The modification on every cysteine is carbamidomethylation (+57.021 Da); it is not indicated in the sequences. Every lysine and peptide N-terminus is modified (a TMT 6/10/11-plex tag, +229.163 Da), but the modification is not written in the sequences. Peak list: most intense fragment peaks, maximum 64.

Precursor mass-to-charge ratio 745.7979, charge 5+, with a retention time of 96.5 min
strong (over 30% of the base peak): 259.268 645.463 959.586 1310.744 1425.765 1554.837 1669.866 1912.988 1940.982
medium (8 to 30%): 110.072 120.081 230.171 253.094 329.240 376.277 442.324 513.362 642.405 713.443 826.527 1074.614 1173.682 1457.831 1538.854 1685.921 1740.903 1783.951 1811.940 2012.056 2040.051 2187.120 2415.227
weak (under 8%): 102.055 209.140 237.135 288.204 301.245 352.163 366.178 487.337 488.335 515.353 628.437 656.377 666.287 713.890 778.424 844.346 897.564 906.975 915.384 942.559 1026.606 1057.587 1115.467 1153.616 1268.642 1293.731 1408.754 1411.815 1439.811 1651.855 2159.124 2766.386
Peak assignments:
102.055 → Imm-E
110.072 → Imm-H
120.081 → Imm-F
209.140 → internal-HV-28
230.171 → intact tag
237.135 → internal-HV
253.094 → internal-DH
301.245 → a1
329.240 → b1
352.163 → internal-DHV
366.178 → internal-IDH
376.277 → y1
442.324 → b2
513.362 → b3
515.353 → y2-17
628.437 → y3-17
642.405 → b4
645.463 → y3
713.443 → b5
826.527 → b6
897.564 → b7
942.559 → y6-17
959.586 → y6
1026.606 → b8
1057.587 → y7-17
1074.614 → y7
1173.682 → y8
1293.731 → b11-17
1408.754 → y10-17
1411.815 → a12
1425.765 → y10
1439.811 → b12
1538.854 → y11
1554.837 → b13
1651.855 → b14-18
1669.866 → b14
1685.921 → y12
1740.903 → b15
1783.951 → a16
1811.940 → b16
1912.988 → a17
1940.982 → b17
2012.056 → a18
2040.051 → b18
2159.124 → a19
2187.120 → b19
2415.227 → b21
2766.386 → b24
Best candidate: VLAEAIAEGAREN(+0.98)DAAEVFIDHVDQADIRK (prob. 90%)
Molecular formula: C156[13C]8H264N42[15N]2O54 | Calculated mass: 3723.9474 Da | Precursor error: +1.5 ppm | Matched intensity: 84% | Protein: Uncharacterized protein YhcB (yhcB, P54586) | Residues: 16-45 | Taxon: Bacillus subtilis | Order taken from the database: G9-E12, Q25-D27, I28-R29

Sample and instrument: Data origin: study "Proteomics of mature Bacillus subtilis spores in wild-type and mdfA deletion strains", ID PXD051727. Organism(s): Bacillus subtilis PY79. Recorded for this sample: strain: PY79; material: mature spores; extract: high pH reversed-phase peptide fraction; fraction: 3. Proteolysis: trypsin. Run on Orbitrap Fusion.